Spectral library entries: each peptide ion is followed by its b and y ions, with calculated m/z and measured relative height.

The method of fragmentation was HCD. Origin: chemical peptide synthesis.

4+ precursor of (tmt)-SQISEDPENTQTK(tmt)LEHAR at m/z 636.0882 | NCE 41
* 175.119;20 <y1>
* 246.156;8 <y2>
* 317.202;17 <b1>
* 383.215;20 <y3>
* 445.261;100 <b2>
* 491.803;8 <y6++>
* 512.258;7 <y4>
* 542.327;17 <y7++>
* 551.635;4 <y12+++>
* 558.345;44 <b3>
* 606.357;14 <y8++>
* 625.342;7 <y5>
* 645.377;23 <b4>
* 656.880;22 <y9++>
* 713.902;41 <y10++>
* 774.419;15 <b5>
* 778.423;23 <y11++>
* 826.950;39 <y12++>
* 884.463;2 <y13++>
* 889.446;47 <b6>
* 1083.647;3 <y7>
* 1115.542;2 <b8>

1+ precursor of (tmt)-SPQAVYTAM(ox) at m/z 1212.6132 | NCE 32
* 166.053;3 <y1>
* 237.090;3 <y2>
* 317.202;32 <b1>
* 338.138;2 <y3>
* 501.201;3 <y4>
* 542.314;29 <b3>
* 613.351;87 <b4>
* 712.419;100 <b5>
* 875.482;54 <b6>
* 896.418;5 <y8>
* 976.530;36 <b7>
* 1047.567;20 <b8>

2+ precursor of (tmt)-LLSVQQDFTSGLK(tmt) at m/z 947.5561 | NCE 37
* 343.254;100 <b1>
* 376.276;67 <y1>
* 456.338;67 <b2>
* 489.360;18 <y2>
* 543.370;86 <b3>
* 546.381;38 <y3>
* 633.413;39 <y4>
* 642.439;36 <b4>
* 734.461;28 <y5>
* 770.497;32 <b5>
* 881.529;44 <y6>
* 898.556;14 <b6>
* 996.556;24 <y7>
* 1013.583;38 <b7>
* 1124.615;17 <y8>
* 1160.651;8 <b8>
* 1252.673;18 <y9>
* 1261.699;6 <b9>
* 1348.731;3 <b10>
* 1351.742;7 <y10>
* 1405.752;5 <b11>
* 1438.774;15 <y11>
* 1518.837;4 <b12>
* 1551.858;9 <y12>

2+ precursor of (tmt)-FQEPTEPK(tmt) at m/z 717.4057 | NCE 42
* 376.276;18 <y1>
* 377.239;39 <b1>
* 473.328;100 <y2>
* 505.297;37 <b2>
* 602.371;8 <y3>
* 634.340;38 <b3>
* 731.393;4 <b4>
* 800.472;28 <y5>
* 832.440;7 <b5>
* 929.514;3 <y6>
* 961.483;11 <b6>
* 1057.573;2 <y7>

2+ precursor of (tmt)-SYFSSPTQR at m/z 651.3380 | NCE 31
* 175.119;47 <y1>
* 303.178;5 <y2>
* 317.202;25 <b1>
* 480.266;25 <b2>
* 501.278;12 <y4>
* 588.310;10 <y5>
* 627.334;34 <b3>
* 675.342;25 <y6>
* 714.366;43 <b4>
* 801.398;100 <b5>
* 822.410;36 <y7>
* 985.474;46 <y8>
* 999.498;26 <b7>
* 1127.557;24 <b8>

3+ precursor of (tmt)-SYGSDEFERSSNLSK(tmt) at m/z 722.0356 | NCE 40
* 317.202;43 <b1>
* 376.276;40 <y1>
* 463.308;67 <y2>
* 480.266;18 <b2>
* 510.804;26 <y7++>
* 537.287;15 <b3>
* 575.325;4 <y8++>
* 576.392;24 <y3>
* 624.319;14 <b4>
* 648.859;23 <y9++>
* 650.804;10 <b9++>
* 690.435;19 <y4>
* 694.320;2 <b10++>
* 713.380;48 <y10++>
* 737.836;1 <b11++>
* 739.346;100 <b5>
* 770.894;3 <y11++>
* 777.467;22 <y5>
* 794.857;10 <b12++>
* 814.410;4 <y12++>
* 842.921;14 <y13++>
* 851.400;5 <b13++>
* 864.499;39 <y6>
* 868.389;79 <b6>
* 894.916;6 <b14++>
* 924.452;13 <y14++>
* 1015.457;27 <b7>
* 1020.600;2 <y7>
* 1144.500;20 <b8>

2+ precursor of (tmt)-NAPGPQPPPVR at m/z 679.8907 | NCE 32
* 175.119;32 <y1>
* 344.213;27 <b1>
* 371.240;2 <y3>
* 415.250;48 <b2>
* 468.293;3 <y4>
* 472.769;3 <y9++>
* 565.346;31 <y5>
* 569.324;10 <b4>
* 790.457;7 <y7>
* 794.436;62 <b6>
* 847.478;11 <y8>
* 891.489;4 <b7>
* 944.531;100 <y9>
* 1015.568;26 <y10>
* 1184.662;12 <b10>